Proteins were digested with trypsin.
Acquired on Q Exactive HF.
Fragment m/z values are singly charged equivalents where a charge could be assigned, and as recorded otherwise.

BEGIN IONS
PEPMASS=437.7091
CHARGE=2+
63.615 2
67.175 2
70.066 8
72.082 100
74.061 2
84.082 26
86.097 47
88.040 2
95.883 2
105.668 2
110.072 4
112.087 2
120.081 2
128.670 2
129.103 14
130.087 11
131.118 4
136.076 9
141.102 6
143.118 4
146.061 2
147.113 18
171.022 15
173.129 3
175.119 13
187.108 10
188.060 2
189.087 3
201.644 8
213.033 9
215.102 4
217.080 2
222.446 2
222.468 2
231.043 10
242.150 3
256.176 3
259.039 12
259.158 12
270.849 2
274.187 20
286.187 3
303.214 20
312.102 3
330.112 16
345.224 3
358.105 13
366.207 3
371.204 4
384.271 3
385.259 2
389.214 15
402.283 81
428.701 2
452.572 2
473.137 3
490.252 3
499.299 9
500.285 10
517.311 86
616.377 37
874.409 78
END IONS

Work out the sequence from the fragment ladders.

The precursor ion at m/z 437.7091 carries charge 2+, so its neutral mass is 873.404 Da.

Reading from the C-terminal end, the y series starts at water plus a proton (19.018):
y1 147.113: +128.095 = K
y2 303.214: +156.101 = R
y3 402.283: +99.069 = V
y4 517.311: +115.028 = D
y5 616.377: +99.066 = V
From the end of the y ladder to the whole peptide (MH+): 258.03 = residues not identified by this step

b ladder (N-terminus first), start = proton (1.007):
b? 259.039: +258.032 = residues not identified by this step
b? 358.105: +99.066 = V
b? 473.137: +115.032 = D
Last b ion to whole peptide (MH+, less water): 383.26 = residues not identified by this step

Combined: <gap 258.032>VDVRK. These steps give only the mass of each gap.

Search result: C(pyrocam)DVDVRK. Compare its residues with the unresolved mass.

258.032 = C(pyrocam)D (calculated 258.031)
The whole peptide comes to 873.401 Da, against 873.404 measured.

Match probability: 90%
Fragment ions: 72.082 immonium V, 517.311 y4, 402.283 y3, 874.409 precursor, 616.377 y5, 84.082 immonium K-NH3, 303.214 y2, 147.113 y1, 330.112 a3, 129.103 y1-H2O, 358.105 b3, 259.158 y4++, 259.039 b2, 130.087 y1-NH3, 500.285 y4-NH3, 187.108 int DV-CO, 231.043 a2, 499.299 y4-H2O, 215.102 int DV, 371.204 int DVR, 366.207 y6++, 473.137 b4, 384.271 y3-H2O, 256.176 int VR, 286.187 y2-NH3, 112.087 immonium R-NH3, 385.259 y3-NH3, 428.701 precursor-H2O++, 88.040 immonium D